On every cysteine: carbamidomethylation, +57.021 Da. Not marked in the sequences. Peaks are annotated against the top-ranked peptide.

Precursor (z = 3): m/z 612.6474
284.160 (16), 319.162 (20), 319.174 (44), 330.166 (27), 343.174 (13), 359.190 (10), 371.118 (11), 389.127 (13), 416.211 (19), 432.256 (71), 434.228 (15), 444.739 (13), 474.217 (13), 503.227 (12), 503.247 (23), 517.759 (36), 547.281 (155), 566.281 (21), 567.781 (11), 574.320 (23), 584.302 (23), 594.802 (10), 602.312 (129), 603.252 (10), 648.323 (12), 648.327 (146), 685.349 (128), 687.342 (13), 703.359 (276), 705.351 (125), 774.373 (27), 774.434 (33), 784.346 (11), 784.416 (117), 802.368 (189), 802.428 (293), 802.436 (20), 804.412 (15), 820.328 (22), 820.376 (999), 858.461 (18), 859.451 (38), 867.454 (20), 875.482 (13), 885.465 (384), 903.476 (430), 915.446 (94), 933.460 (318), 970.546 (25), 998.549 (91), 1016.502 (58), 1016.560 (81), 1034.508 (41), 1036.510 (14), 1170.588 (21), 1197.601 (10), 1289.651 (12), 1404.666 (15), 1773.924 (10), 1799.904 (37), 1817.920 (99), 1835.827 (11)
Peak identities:
319.174,y3+
432.256,y4+
547.281,y5+
648.327,y6+
705.351,y7+
820.376,y8+
933.460,y9+
1034.508,y10+
517.759,y10++
416.211,b4+
503.247,b5+
602.312,b6+
703.359,b7+
802.428,b8+
903.476,b9+
1016.560,b10+
594.802,b12++
1289.651,b13+
1404.666,b14+
687.342,y7-H2O+
802.368,y8-H2O+
915.446,y9-H2O+
1016.502,y10-H2O+
584.302,b6-H2O+
685.349,b7-H2O+
343.174,b7-H2O++
784.416,b8-H2O+
885.465,b9-H2O+
998.549,b10-H2O+
1170.588,b12-H2O+
574.320,a6+
774.434,a8+
875.482,a9+
330.166,internal-TLN(deam)
389.127,internal-N(deam)GTD
ID: KGTESVTVTLN(deam)GTDISGR
Confidence: firm, 99%
Modifications: deamidation on N11 | Chemical formula: C75H130N22O31 | Calculated mass: 1834.9272 Da | Error: -3.7 ppm | Matched intensity: 89% | Backbone bonds with an ion: 12 of 17 | Organism: Akkermansia muciniphila | Stretches of unproven order: K1-E4, S16-R18

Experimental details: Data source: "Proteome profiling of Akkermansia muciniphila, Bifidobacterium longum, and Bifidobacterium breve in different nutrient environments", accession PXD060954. The sample originates from Akkermansia muciniphila ATCC BAA-835. Conditions of this sample: strain: ATCC BAA-835; treatment: monoculture; medium: BHI base medium; material: cell pellet; time: 24 h. Proteolysis was carried out with trypsin. Measured on timsTOF Pro.